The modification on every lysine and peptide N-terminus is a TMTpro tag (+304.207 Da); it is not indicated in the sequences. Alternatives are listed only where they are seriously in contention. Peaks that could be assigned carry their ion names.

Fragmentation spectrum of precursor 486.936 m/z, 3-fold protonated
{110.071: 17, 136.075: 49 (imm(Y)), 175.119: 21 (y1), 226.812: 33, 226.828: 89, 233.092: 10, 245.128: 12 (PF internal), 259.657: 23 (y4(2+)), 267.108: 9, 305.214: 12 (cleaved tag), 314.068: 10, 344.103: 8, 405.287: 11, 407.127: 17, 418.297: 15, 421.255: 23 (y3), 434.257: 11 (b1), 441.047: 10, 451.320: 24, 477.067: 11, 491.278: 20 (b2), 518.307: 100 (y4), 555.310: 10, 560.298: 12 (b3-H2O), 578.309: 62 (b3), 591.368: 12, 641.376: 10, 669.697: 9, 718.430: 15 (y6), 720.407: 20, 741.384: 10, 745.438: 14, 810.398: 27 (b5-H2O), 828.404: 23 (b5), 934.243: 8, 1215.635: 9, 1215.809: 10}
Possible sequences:
1. EGSYSLPFVR (0.99)
Modified residues: only the fixed ones; Calculated mass: 1457.7839 Da; Explained intensity: 52%; Measured neutral mass: 1457.786 Da

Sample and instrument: Protease used: trypsin. The instrument used was Orbitrap Fusion Lumos.